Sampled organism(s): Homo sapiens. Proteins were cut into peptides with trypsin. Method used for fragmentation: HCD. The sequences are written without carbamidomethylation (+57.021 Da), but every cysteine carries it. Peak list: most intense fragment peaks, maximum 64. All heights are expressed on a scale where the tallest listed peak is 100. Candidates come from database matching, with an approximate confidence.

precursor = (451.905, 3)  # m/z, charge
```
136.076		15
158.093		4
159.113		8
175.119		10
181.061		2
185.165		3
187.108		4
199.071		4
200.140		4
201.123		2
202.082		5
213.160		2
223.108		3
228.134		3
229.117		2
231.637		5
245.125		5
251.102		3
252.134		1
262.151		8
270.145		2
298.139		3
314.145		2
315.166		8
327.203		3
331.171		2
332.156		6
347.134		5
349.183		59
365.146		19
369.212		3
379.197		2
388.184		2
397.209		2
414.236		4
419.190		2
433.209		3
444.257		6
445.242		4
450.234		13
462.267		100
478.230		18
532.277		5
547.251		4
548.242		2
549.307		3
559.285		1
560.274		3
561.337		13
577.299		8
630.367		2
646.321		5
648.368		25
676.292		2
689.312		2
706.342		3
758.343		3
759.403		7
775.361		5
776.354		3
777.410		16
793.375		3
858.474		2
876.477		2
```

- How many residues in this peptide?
  The peptide has 12 residues.

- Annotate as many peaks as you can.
  * 175.119 = y1
* 262.151 = y2
* 349.183 = y3
* 462.267 = y4
* 231.637 = y4++
* 561.337 = y5
* 648.368 = y6
* 777.410 = y7
* 876.477 = y8
* 251.102 = b2
* 365.146 = b3
* 478.230 = b4
* 577.299 = b5
* 706.342 = b6
* 793.375 = b7
* 158.093 = y1-NH3
* 245.125 = y2-NH3
* 331.171 = y3-H2O
* 332.156 = y3-NH3
* 444.257 = y4-H2O
* 445.242 = y4-NH3
* 759.403 = y7-H2O
* 858.474 = y8-H2O
* 347.134 = b3-H2O
* 559.285 = b5-H2O
* 560.274 = b5-NH3
* 689.312 = b6-NH3
* 775.361 = b7-H2O
* 776.354 = b7-NH3
* 223.108 = a2
* 450.234 = a4
* 549.307 = a5
* 159.113 = internal-SV-CO
* 185.165 = internal-LV-CO
* 187.108 = internal-SV
* 200.140 = internal-NL-CO
* 201.123 = internal-LS
* 202.082 = internal-SN
* 213.160 = internal-LV
* 228.134 = internal-NL
* 229.117 = internal-VQ[+0.9840]
* 315.166 = internal-SNL
* 327.203 = internal-NLV
* 414.236 = internal-SNLV
* 136.076 = imm(Y)

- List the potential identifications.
  YSNLVQ[+0.9840]SVLSSR
How sure: confident, 99%

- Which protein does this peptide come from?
  Mitochondrial genome maintenance exonuclease 1 (MGME1, Q9BQP7), residues 52 to 63.

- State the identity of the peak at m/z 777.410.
  The ion at m/z 777.410 is y7, corresponding to the last 7 residues (QSVLSSR), charge 1+.

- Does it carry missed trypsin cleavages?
  No missed cleavages.

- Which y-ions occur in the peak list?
  y1, y2, y3, y4, y5, y6, y7 and y8.